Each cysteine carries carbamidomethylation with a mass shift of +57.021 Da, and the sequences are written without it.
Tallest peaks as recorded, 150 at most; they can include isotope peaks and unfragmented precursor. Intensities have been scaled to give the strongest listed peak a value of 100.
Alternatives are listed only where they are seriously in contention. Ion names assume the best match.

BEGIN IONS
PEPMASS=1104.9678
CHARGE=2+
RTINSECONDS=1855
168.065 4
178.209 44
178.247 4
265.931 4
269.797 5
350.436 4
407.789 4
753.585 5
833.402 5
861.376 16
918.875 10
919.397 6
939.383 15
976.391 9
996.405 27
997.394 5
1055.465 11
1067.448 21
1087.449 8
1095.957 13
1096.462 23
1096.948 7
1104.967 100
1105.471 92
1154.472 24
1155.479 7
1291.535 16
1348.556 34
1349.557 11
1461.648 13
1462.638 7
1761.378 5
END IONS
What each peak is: 861.376 (b7), 918.875 (y17 2+), 939.383 (y8), 976.391 (y18 2+), 996.405 (y9), 1055.465 (b9), 1067.448 (y10), 1095.957 (precursor-H2O 2+), 1096.462 (precursor-NH3 2+), 1104.967 (precursor 2+), 1105.471 (precursor 2+ 13C), 1154.472 (y11), 1155.479 (y11 13C), 1291.535 (y12), 1348.556 (y13), 1349.557 (y13 13C), 1461.648 (y14)
Peptide: KEDSCQLGHSAGPCMGMTSR
Est. probability: 0.90
PTMs: only the fixed ones; Chemical formula: C85H141N29O32S4; Calculated monoisotopic mass: 2207.9180 Da; Precursor error: +1.4 ppm; Bonds covered: 9 of 19; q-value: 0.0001; Precursor neutral mass: 2207.921 Da; Order taken from the database: K1-E2, S4-Q6, P13-R20

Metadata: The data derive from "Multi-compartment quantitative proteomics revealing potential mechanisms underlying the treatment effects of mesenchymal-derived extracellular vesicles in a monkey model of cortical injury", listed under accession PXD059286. In terms of species, the sample is from Macaca mulatta. Conditions of this sample: material: depleted plasma; health: cortical injury of primary motor cortex; time: 14 days after injury (before second infusion). Digestion: trypsin. Acquisition: HCD on Orbitrap Fusion Lumos.